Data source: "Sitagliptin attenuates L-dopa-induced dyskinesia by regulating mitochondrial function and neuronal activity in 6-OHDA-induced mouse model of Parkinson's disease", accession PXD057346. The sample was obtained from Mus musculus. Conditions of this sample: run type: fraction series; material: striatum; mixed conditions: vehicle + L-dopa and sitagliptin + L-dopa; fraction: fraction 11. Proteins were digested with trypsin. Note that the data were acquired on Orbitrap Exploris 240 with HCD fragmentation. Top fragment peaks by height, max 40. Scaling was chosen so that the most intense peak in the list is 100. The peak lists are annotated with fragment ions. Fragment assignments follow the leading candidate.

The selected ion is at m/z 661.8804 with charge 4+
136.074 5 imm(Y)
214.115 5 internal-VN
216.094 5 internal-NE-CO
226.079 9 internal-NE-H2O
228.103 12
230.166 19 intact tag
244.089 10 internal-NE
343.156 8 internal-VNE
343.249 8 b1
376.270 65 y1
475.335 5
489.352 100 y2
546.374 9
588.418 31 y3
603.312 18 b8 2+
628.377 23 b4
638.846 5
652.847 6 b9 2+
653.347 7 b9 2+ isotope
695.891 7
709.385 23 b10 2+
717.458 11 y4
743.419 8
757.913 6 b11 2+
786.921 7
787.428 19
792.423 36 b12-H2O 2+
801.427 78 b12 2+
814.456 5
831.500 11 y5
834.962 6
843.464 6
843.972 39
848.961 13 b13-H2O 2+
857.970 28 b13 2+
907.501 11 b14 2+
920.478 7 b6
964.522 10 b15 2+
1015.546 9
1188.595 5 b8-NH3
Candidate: [TMT6plex]-LGLDYEERVLPSIVNEVLK[TMT6plex] (confident, 99%)
Mods: a TMT 6/10/11-plex tag on the N-terminus and a TMT 6/10/11-plex tag on K19 | Mass error: -12.4 ppm | Matched intensity: 80% | Bond coverage: 14 of 18 | Protein: Prohibitin-2 (Phb2, O35129) | Position in protein: 124-142 | Species: Mus musculus | Measured neutral mass: 2643.492 Da